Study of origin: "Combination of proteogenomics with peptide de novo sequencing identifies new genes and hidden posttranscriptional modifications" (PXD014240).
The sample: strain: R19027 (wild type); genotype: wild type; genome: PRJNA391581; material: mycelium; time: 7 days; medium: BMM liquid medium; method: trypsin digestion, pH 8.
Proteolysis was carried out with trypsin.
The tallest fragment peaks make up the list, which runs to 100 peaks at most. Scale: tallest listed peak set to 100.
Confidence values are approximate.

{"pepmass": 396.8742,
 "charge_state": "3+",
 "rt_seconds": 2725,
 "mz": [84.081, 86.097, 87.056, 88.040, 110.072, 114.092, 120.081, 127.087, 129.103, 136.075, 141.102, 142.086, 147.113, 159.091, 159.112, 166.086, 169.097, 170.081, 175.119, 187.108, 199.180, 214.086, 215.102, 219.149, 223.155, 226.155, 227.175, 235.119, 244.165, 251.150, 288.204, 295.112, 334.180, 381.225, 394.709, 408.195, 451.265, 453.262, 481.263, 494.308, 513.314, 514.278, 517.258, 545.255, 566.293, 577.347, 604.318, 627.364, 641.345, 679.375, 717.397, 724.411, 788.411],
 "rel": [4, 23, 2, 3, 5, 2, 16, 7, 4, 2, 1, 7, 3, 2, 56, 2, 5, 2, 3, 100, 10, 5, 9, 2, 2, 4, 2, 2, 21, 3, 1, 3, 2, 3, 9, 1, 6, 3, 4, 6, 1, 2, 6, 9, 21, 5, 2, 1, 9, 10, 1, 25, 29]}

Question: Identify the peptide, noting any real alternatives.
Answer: DVSVFM[Oxidation]LHPK, probability 99%

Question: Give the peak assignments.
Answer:
imm(K-NH3)	84.08
imm(L/I)	86.10
a(1)+	88.04
imm(H)	110.07
imm(F)	120.08
y(1)-H2O+	129.10
y(1)+	147.11
a(2)+	187.11
b(2)+	215.10
int LH-CO	223.16
y(2)-H2O+	226.16
int HP	235.12
y(2)+	244.17
int LH	251.15
int FM[Oxidation]	295.11
y(3)+	381.23
y(6)++	394.71
int FM[Oxidation]L	408.20
y(4)+	494.31
int FM[Oxidation]LH	545.26
y(5)-CH4SO+	577.35
y(5)+	641.35
y(6)-CH4SO+	724.41
y(6)+	788.41

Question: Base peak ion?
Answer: mz=187.108; ion=a(2)+; description=the first 2 residues (DV), charge 1+, minus CO

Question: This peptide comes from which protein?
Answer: Threonine synthase (SMACR_08873, A0A8S8ZFR0), residues 186 to 195.

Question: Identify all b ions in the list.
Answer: b2.